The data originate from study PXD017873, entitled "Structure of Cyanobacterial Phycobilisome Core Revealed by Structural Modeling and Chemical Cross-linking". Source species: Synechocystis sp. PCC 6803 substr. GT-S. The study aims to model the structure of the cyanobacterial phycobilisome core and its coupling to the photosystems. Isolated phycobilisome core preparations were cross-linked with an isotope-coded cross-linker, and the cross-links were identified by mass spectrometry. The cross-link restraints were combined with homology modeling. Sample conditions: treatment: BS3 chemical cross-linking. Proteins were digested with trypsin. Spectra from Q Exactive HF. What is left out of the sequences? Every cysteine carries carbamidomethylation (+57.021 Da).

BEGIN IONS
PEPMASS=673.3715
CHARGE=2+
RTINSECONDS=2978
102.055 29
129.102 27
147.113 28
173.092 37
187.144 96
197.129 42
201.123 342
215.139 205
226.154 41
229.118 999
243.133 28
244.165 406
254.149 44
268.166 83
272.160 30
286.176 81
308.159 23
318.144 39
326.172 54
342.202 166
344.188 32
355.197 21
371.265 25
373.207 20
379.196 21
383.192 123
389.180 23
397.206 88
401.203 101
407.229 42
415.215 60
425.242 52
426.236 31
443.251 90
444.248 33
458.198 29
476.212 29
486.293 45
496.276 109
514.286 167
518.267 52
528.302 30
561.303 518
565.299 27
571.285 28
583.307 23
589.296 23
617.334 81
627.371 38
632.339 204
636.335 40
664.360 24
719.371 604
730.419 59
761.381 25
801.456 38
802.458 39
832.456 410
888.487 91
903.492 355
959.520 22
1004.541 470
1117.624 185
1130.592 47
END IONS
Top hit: VEITAISAPGYPK
Assignment confidence: 0.99
Modified residues: none
Elemental formula: C62H100N14O19
Monoisotopic mass: 1344.7289 Da
Bonds covered: 10 of 12
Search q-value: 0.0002
Protein match: Phycobilisome 32.1 kDa linker polypeptide, phycocyanin-associated, rod 1 (cpcC1, P73203)
Stretches of unproven order: V1-E2, P9-G10
Fragment assignments:
102.055  immonium E
129.102  y1-H2O
147.113  y1
173.092  internal-TA
201.123  a2
226.154  y2-H2O
229.118  b2
243.133  internal-EI
244.165  y2
268.166  internal-ITA-H2O
286.176  internal-ITA
308.159  y6-NH3++
318.144  internal-PGY
342.202  b3
373.207  internal-TAIS
389.180  internal-APGY
407.229  y3
415.215  internal-EITA
425.242  b4-H2O
443.251  b4
486.293  a5
496.276  b5-H2O
514.286  b5
561.303  y5
627.371  b6
632.339  y6
664.360  precursor-H2O++
719.371  y7
832.456  y8
903.492  y9
1004.541  y10
1117.624  y11
Probably co-isolated: ITGNASAIVSNAAR (2+, m/z 672.86): b2 215.139, b3 272.160, y5 518.267, y6 617.334, y7 730.419, y8 801.456, y9 888.487, y10 959.520, y12 1130.592